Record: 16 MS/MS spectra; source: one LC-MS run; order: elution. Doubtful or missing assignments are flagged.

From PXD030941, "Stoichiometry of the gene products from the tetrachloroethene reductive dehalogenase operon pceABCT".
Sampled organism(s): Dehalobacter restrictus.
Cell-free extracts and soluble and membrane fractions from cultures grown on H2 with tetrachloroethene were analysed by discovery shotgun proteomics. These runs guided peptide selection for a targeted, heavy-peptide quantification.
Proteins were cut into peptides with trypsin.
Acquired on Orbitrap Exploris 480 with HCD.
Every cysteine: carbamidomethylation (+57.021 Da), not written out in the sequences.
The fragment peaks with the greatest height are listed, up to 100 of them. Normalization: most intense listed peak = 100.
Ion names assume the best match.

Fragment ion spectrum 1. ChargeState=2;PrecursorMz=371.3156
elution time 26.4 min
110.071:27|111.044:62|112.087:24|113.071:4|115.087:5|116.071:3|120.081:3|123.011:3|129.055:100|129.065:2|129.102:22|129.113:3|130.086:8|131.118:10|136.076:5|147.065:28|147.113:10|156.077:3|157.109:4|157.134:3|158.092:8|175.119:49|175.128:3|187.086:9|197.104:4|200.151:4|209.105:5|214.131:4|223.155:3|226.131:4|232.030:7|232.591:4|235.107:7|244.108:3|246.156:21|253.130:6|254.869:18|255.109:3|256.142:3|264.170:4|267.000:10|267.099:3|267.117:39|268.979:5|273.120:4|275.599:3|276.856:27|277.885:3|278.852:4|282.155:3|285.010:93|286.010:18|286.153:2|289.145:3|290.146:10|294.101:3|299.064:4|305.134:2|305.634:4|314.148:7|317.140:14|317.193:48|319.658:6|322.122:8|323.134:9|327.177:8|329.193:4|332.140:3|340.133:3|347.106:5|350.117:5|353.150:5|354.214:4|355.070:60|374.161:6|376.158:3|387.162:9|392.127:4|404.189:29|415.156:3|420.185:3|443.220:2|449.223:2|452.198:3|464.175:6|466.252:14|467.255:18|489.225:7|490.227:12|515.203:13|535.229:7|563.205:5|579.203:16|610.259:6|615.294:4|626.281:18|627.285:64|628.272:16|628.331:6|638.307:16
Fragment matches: -
Sequence: no reliable match
Neutral mass: 740.617 Da

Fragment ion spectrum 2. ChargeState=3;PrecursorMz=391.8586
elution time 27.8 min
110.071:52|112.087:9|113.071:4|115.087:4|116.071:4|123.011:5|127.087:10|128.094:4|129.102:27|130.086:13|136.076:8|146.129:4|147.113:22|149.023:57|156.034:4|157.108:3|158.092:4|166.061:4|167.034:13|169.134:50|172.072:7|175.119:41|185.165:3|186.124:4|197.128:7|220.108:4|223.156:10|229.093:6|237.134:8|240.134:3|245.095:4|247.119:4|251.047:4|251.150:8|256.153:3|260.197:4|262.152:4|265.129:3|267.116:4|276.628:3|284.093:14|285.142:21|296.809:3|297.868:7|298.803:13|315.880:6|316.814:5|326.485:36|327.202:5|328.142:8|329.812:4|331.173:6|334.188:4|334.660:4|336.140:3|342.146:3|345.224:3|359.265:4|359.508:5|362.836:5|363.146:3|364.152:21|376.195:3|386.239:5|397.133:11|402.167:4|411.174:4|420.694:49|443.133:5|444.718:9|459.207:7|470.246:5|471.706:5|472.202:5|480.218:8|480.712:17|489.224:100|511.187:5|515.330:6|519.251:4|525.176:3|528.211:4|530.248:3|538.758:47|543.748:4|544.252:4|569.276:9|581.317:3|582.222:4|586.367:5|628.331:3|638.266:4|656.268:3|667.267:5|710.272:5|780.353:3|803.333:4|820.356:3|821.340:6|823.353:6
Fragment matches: -
Sequence: no reliable match
Neutral mass: 1172.554 Da

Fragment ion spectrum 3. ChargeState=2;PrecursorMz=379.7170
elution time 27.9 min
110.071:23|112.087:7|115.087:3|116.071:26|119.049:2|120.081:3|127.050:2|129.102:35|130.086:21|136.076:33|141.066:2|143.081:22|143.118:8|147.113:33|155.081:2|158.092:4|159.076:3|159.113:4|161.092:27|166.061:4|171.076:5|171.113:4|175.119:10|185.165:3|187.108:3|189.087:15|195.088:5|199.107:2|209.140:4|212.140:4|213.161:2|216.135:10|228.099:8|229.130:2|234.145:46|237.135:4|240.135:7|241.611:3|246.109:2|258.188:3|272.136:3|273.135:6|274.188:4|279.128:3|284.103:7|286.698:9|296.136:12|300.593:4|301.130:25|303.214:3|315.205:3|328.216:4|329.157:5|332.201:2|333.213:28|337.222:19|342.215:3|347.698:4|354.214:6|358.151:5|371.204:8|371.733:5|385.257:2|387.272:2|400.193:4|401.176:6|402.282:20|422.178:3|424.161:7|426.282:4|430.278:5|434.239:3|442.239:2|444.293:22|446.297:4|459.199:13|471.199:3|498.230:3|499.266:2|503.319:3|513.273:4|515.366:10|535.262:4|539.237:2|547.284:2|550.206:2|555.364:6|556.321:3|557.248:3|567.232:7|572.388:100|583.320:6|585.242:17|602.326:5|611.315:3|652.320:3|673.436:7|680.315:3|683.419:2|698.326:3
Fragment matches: {"y1": 175.119, "y4": 430.278, "y6": 602.326, "b3": 329.157, "b4": 442.239, "b5": 513.273, "y1-NH3": 158.092, "y2-NH3": 229.130, "prec-NH3++": 371.204, "imm R-NH3": 112.087}
Sequence: RGDLAAR
Posterior probability: 0.65
Neutral mass: 757.419 Da

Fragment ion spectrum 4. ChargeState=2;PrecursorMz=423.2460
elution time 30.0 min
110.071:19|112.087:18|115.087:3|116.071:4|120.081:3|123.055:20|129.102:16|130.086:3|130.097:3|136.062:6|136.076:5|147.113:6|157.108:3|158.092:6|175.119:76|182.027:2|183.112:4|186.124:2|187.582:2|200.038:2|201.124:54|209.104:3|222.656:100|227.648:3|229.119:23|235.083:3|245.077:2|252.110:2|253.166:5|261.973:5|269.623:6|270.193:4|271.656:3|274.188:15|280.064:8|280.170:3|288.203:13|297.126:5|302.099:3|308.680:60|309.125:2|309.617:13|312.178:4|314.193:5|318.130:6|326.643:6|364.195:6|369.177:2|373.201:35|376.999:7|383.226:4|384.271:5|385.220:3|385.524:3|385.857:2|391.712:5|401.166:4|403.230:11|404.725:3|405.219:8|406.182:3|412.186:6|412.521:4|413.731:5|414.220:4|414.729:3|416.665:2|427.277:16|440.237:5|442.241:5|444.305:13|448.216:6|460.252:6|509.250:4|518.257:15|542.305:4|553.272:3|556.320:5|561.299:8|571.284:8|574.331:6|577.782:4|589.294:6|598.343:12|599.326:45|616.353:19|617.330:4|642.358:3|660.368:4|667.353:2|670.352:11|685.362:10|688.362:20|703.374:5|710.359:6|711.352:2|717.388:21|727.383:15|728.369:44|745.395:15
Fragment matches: {"y1": 175.119, "y4": 448.216, "y5": 561.299, "y6": 660.368, "y7": 717.388, "b2": 186.124, "y1-H2O": 157.108, "y1-NH3": 158.092, "y6-H2O": 642.358, "prec-NH3++": 414.729, "imm R-NH3": 112.087}
Sequence: KGVIGSER
Posterior probability: 0.80
Neutral mass: 844.477 Da

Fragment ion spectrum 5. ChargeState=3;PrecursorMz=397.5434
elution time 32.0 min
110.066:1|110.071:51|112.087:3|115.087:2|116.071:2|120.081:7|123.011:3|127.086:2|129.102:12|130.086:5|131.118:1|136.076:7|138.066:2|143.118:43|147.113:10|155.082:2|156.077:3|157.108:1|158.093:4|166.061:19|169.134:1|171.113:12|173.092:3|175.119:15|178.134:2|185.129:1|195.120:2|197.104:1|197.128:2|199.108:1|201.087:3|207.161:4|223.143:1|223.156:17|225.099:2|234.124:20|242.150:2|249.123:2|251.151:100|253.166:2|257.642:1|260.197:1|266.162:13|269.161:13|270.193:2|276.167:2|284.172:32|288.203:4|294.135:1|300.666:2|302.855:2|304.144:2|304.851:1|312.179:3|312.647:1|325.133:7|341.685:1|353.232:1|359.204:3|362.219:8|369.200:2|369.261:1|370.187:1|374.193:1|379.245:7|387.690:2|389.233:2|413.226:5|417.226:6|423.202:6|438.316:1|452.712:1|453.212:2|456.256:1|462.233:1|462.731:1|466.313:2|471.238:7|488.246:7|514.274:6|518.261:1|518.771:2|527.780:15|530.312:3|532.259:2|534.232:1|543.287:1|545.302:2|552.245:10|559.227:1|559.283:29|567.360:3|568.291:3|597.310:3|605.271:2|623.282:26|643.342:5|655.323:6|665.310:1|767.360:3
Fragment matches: {"y1": 175.119, "y2": 312.179, "y3": 413.226, "y4": 514.274, "y4++": 257.642, "b2": 304.144, "b3": 417.226, "b4": 530.312, "y1-H2O": 157.108, "y1-NH3": 158.093, "y5-CH4SO": 597.310, "b3-CH4SO": 353.232, "b4-CH4SO": 466.313, "a3": 389.233, "imm H": 110.071, "imm R-NH3": 112.087}
Sequence: RM[Oxidation]ILM[Oxidation]TTHR
Posterior probability: 0.80
Neutral mass: 1189.608 Da
Probably mixed in: GLAEM[Oxidation]TR [z=2] - b2 171.113, b3 242.150, y2 276.167, y3 423.202, y4 552.245, y5 623.282

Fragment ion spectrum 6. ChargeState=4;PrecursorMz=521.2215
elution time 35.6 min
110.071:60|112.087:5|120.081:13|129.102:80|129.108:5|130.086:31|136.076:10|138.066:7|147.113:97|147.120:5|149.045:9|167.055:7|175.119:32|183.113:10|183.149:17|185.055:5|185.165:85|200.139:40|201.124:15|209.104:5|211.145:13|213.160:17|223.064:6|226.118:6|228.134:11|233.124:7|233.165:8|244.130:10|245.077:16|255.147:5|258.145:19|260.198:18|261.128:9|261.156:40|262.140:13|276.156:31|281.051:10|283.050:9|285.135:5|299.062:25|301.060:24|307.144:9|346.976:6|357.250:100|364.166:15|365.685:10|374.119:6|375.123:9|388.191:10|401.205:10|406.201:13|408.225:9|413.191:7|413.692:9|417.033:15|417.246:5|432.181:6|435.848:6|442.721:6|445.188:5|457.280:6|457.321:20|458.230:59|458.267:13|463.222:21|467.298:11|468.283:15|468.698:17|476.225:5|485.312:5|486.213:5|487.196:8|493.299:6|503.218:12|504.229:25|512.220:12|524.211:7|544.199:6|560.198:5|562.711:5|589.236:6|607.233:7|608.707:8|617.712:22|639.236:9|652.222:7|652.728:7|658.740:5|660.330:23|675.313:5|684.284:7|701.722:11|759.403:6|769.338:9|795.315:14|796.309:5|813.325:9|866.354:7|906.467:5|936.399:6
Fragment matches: -
Sequence: no reliable match
Neutral mass: 2080.857 Da

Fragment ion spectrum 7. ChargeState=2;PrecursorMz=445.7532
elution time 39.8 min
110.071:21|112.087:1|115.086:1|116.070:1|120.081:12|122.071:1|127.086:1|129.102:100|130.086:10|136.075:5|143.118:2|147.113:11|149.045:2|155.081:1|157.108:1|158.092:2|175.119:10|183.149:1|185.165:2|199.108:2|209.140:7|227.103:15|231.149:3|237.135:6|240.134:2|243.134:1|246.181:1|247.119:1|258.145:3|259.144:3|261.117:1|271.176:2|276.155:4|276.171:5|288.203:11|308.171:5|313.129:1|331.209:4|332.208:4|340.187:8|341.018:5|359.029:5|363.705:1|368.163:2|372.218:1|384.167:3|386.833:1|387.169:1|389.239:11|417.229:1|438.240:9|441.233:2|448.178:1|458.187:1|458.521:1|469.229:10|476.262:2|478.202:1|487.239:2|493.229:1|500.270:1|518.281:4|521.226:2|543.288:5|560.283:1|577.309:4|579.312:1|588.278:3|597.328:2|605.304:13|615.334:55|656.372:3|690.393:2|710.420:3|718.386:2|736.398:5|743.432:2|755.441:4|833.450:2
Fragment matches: {"y1": 147.113, "y2": 276.155, "y3": 389.239, "y4": 518.281, "y5": 615.334, "y5++": 308.171, "y6": 743.432, "y6++": 372.218, "b2": 276.171, "y1-H2O": 129.102, "y1-NH3": 130.086, "y2-H2O": 258.145, "y4-H2O": 500.270, "y5-H2O": 597.328, "y6-NH3++": 363.705, "b2-NH3": 259.144, "int PEI": 340.187, "int PEIE": 469.229, "imm F": 120.081}
Sequence: FKPEIEK
Posterior probability: 0.95
Error: +1.0 ppm; Explained intensity: 55%; Neutral mass: 889.492 Da

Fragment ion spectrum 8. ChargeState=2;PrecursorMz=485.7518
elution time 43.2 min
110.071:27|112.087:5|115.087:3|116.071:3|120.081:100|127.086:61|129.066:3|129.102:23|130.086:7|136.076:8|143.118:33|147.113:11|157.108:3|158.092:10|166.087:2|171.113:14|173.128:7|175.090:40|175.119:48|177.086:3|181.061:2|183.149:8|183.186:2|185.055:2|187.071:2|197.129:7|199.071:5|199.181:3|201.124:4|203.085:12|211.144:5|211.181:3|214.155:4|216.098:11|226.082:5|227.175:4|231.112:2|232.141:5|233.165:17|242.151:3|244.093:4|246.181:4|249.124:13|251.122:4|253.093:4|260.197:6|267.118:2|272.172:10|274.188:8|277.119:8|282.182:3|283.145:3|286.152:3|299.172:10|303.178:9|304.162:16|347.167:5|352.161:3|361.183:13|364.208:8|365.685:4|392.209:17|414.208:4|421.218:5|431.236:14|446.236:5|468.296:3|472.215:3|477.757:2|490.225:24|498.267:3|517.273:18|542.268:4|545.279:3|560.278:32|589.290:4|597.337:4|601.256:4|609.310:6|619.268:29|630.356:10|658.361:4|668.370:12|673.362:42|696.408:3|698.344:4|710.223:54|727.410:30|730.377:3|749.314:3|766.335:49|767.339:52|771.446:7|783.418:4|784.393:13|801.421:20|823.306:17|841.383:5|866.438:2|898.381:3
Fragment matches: {"y1": 175.119, "y3": 347.167, "y4": 446.236, "y5": 517.273, "y6": 630.356, "y7": 727.410, "y7++": 364.208, "b2": 244.093, "y1-H2O": 157.108, "y1-NH3": 158.092, "b2-H2O": 226.082, "a2": 216.098, "imm R-NH3": 112.087}
Sequence: NEPLAVGDR
Posterior probability: 0.90
Error: +1.1 ppm; Explained intensity: 14%; Neutral mass: 969.489 Da
Probably mixed in: AMFEEGER [z=2] - b2 203.085, y2 304.162, y3 361.183, y4 490.225, y5 619.268, y6 766.335

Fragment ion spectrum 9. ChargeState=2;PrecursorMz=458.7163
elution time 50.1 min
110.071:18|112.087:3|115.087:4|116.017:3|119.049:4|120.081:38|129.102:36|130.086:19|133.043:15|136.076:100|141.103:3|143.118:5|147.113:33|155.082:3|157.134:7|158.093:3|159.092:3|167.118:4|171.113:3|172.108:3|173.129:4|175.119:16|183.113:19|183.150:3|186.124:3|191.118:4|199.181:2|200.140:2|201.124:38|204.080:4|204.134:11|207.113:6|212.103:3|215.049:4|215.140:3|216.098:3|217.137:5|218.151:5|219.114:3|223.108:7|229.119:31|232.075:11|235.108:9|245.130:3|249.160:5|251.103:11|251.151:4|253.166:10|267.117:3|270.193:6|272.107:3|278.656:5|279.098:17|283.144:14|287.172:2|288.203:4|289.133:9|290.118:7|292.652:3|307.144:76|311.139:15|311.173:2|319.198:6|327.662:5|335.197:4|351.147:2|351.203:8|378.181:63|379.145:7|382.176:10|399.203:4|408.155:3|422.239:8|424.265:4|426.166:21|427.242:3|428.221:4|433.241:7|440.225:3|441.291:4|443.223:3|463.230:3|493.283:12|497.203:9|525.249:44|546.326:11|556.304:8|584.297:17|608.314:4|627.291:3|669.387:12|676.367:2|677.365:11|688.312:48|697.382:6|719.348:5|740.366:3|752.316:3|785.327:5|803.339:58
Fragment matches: {"y1": 147.113, "y2": 307.144, "y3": 378.181, "y4": 525.249, "y5": 688.312, "y6": 803.339, "b2": 229.119, "y1-H2O": 129.102, "y1-NH3": 130.086, "y2-H2O": 289.133, "y2-NH3": 290.118, "y6-H2O": 785.327, "a2": 201.124, "int FA-CO": 191.118, "int AC-CO": 204.080, "int FA": 219.114, "int AC": 232.075, "int DY-CO": 251.103, "int DY": 279.098, "int YF-CO": 283.144, "int YF": 311.139, "int FAC": 379.145, "int YFA": 382.176, "int DYF": 426.166, "int DYFA": 497.203, "imm F": 120.081, "imm C(cam)": 133.043, "imm Y": 136.076}
Sequence: IDYFACK
Posterior probability: 0.98
Error: +2.2 ppm; Explained intensity: 66%; Neutral mass: 915.418 Da

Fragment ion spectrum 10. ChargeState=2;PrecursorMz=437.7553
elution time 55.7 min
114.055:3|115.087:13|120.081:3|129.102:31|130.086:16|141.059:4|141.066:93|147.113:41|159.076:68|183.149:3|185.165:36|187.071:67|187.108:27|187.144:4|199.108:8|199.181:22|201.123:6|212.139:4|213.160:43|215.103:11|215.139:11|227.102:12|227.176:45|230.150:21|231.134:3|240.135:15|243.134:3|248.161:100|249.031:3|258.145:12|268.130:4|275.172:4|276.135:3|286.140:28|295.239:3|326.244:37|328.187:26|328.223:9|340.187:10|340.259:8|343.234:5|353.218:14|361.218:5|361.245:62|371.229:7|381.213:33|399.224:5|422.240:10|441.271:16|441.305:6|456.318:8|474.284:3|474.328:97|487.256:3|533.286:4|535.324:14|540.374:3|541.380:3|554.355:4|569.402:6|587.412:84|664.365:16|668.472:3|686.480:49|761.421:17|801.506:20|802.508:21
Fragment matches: {"y1": 147.113, "y2": 275.172, "y3": 422.240, "y4": 535.324, "y5": 664.365, "y6": 761.421, "y6++": 381.213, "b3": 340.187, "y1-H2O": 129.102, "y1-NH3": 130.086, "y2-NH3": 258.145, "a2": 183.149, "imm F": 120.081}
Sequence: IPEIFQK
Posterior probability: 0.90
Error: +0.0 ppm; Explained intensity: 15%; Neutral mass: 873.496 Da
Probably mixed in: ADVILLTK [z=2] - b2 187.071, y2 248.161, b3 286.140, y3 361.245, b4 399.224, y4 474.328, y5 587.412, y6 686.480, y7 801.506

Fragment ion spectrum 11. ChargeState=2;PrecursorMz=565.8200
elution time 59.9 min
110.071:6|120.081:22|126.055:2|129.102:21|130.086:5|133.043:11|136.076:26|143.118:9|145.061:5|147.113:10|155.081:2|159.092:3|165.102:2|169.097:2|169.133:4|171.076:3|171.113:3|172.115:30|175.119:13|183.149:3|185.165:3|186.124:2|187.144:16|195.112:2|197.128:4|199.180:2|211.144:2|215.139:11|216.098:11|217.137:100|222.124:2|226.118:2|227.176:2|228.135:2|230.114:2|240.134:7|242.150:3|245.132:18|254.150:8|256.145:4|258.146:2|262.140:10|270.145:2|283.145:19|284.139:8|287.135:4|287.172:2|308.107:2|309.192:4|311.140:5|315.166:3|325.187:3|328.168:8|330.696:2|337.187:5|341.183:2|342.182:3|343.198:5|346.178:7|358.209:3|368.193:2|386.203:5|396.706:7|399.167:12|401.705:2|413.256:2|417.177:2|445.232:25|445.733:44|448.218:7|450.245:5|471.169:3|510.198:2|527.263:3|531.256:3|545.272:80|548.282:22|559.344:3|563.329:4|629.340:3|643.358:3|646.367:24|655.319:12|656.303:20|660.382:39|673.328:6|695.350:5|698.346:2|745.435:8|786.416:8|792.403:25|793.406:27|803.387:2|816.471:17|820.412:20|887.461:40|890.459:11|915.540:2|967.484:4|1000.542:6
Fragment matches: {"y1": 175.119, "y5": 646.367, "y6": 745.435, "y7": 816.471, "y8": 915.540, "b2": 145.061, "b3": 216.098, "b4": 315.166, "b5": 386.203, "y5-NH3": 629.340, "b5-H2O": 368.193, "a4": 287.172, "a5": 358.209, "imm F": 120.081}
Sequence: SGAVAVPLNFR
Posterior probability: 0.90
Error: +0.9 ppm; Explained intensity: 12%; Neutral mass: 1129.625 Da
Probably mixed in: MITIQPWDK [z=2] - y1 147.113, b2 245.132, y2 262.140, b3 346.178, y3 448.218, y4 545.272, y5 673.328, y6 786.416, y7 887.461, y8 1000.542

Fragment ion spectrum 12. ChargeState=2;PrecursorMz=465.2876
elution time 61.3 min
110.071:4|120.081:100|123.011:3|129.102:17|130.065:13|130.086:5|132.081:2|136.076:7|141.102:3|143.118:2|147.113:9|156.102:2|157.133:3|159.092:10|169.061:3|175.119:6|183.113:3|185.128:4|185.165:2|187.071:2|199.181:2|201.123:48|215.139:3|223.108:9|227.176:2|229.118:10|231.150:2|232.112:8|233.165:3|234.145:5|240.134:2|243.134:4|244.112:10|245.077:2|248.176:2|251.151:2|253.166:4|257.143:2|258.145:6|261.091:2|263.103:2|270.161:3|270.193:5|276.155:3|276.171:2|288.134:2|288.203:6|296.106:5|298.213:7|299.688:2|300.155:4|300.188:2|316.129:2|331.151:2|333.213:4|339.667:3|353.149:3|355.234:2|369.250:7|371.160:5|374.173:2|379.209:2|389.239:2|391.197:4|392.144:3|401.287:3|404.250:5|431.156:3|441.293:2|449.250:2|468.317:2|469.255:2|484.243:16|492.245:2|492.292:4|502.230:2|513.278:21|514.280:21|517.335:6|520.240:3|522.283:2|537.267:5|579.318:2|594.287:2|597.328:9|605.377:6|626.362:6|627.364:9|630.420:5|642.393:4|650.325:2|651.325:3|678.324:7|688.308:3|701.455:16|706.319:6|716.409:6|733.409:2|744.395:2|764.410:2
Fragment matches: {"y1": 147.113, "y2": 234.145, "y3": 333.213, "y4": 404.250, "y5": 517.335, "y6": 630.420, "y7": 701.455, "b2": 229.118, "b3": 300.155, "y1-H2O": 129.102, "y1-NH3": 130.086, "a2": 201.123}
Sequence: DIALLAVSK
Posterior probability: 0.98
Error: +1.4 ppm; Explained intensity: 23%; Neutral mass: 928.561 Da

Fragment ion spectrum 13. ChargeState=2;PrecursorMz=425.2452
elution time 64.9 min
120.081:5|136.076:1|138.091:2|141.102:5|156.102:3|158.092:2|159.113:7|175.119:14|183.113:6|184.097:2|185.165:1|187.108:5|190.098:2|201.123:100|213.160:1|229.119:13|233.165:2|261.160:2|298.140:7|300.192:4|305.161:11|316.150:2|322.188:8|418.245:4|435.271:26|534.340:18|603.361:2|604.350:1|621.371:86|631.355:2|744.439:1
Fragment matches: {"y1": 175.119, "y2": 322.188, "y3": 435.271, "y4": 534.340, "y5": 621.371, "b2": 229.119, "b3": 316.150, "y1-NH3": 158.092, "y2-NH3": 305.161, "y3-NH3": 418.245, "y5-H2O": 603.361, "y5-NH3": 604.350, "b3-H2O": 298.140, "a2": 201.123, "int SV-CO": 159.113, "int VI-CO": 185.165, "int SV": 187.108, "int VI": 213.160, "int IF-CO": 233.165, "int IF": 261.160, "int LSV": 300.192, "imm F": 120.081}
Sequence: DLSVIFR
Posterior probability: 0.90
Error: +0.3 ppm; Explained intensity: 93%; Neutral mass: 848.476 Da

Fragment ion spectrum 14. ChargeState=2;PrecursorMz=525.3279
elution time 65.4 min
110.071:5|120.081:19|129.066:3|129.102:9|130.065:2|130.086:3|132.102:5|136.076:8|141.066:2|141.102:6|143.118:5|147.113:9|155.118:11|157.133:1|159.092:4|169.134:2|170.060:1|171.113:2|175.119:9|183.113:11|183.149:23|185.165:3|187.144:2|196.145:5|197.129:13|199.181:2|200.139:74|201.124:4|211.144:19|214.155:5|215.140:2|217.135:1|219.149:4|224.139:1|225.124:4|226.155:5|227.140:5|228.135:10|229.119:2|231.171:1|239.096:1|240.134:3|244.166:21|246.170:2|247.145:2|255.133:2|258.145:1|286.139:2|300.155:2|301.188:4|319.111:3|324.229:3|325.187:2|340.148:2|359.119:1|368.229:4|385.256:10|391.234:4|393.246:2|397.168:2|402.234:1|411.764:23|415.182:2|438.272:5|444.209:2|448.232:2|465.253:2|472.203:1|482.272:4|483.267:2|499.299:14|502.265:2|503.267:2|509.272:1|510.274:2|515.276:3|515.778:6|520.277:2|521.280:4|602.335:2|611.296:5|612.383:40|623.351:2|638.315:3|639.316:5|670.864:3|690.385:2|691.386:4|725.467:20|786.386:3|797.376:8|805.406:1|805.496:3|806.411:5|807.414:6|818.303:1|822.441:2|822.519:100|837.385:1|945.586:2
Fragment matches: {"y1": 175.119, "y3": 385.256, "y4": 499.299, "y5": 612.383, "y6": 725.467, "y7": 822.519, "y7++": 411.764, "b2": 228.135, "b3": 325.187, "b4": 438.272, "y3-NH3": 368.229, "y4-NH3": 482.272, "y7-NH3": 805.496, "a2": 200.139, "int IP-CO": 183.149, "int IP": 211.144, "int IPL": 324.229}
Sequence: NIPLLNPLR
Posterior probability: 0.90
Error: +1.8 ppm; Explained intensity: 54%; Neutral mass: 1048.641 Da

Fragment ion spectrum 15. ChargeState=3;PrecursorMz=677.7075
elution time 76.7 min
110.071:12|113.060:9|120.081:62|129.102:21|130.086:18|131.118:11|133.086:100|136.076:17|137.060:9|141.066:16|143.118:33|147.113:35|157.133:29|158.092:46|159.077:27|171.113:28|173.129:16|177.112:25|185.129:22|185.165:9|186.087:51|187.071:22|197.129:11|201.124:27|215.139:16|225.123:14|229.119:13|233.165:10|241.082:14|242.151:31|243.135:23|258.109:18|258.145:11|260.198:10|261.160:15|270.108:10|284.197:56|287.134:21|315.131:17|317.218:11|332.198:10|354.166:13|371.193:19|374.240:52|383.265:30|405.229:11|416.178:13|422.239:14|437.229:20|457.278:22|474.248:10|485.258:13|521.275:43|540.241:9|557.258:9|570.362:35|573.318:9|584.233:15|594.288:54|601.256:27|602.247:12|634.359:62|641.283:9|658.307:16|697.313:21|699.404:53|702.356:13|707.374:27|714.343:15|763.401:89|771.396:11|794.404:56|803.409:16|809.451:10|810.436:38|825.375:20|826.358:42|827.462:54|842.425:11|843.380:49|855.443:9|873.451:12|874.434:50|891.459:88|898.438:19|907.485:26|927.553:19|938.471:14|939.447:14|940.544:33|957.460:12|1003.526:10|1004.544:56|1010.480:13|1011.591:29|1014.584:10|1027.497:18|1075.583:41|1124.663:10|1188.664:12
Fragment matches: {"y1": 147.113, "y3": 422.239, "y5": 594.288, "y6": 707.374, "y7": 794.404, "y8": 907.485, "b2": 171.113, "b3": 284.197, "b4": 383.265, "y1-H2O": 129.102, "y1-NH3": 130.086, "y2-NH3": 258.145, "a2": 143.118, "imm F": 120.081}
Sequence: GLIVIGIEEEALSLGDFQK
Posterior probability: 0.98
Error: +3.5 ppm; Explained intensity: 19%; Neutral mass: 2030.101 Da

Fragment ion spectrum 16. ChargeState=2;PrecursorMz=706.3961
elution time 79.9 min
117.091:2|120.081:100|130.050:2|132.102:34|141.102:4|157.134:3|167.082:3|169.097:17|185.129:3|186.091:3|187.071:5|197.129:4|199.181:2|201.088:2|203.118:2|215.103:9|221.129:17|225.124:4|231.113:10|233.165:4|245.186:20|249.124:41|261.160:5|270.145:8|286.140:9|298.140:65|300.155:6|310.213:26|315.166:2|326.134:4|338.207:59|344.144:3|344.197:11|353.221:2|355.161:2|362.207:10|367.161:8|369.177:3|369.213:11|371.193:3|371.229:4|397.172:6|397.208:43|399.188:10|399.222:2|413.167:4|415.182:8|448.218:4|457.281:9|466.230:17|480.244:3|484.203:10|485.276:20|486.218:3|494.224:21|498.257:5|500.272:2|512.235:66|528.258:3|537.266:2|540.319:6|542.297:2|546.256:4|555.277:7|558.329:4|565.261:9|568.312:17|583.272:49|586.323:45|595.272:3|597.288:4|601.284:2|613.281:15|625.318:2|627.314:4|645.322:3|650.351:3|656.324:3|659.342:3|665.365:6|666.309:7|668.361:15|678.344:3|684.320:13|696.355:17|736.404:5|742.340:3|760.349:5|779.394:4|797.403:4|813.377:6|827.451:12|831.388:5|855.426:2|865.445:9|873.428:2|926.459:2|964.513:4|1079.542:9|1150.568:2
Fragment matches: -
Sequence: no confident match
Neutral mass: 1410.778 Da